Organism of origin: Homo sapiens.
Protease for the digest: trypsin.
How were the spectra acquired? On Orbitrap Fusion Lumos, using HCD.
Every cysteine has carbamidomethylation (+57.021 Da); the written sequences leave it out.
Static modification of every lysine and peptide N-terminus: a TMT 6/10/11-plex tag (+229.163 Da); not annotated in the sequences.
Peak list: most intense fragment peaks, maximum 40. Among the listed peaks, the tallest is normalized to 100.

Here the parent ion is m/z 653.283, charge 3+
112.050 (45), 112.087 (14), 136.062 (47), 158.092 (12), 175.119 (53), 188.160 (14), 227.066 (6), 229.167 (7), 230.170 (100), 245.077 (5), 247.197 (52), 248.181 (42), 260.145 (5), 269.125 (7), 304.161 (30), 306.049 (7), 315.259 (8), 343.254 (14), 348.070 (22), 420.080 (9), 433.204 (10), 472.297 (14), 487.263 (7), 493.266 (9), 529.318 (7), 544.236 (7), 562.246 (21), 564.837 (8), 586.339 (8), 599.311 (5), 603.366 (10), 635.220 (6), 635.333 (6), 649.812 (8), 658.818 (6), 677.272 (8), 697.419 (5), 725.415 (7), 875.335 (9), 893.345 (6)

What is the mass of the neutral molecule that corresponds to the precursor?
The neutral mass is 1956.827 Da, from (m/z − 1.00728) × 3.

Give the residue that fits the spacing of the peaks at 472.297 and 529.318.
Gap of 57.021 observed, consistent with residue mass 57.021 for glycine (G).

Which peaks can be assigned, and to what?
175.119 y1 +R, 304.161 y2 +E, 433.204 y3 +E, 562.246 y4 +E, 677.272 y5 +D, 343.254 b1 +L, 472.297 b2 +E, 529.318 b3 +G, 586.339 b4 +G, 493.266 b7²⁺ +RQD, 158.092 y1-NH3, 544.236 y4-H2O, 875.335 y7-H3PO4, 725.415 b5-NH3, 649.812 b10-H3PO4²⁺, 315.259 a1, 112.087 Imm-R-NH3, 230.170 tag ion

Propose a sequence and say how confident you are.
LEGGRQDS[Phospho]EDEEER, 0.99

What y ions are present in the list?
y1, y2, y3, y4 and y5.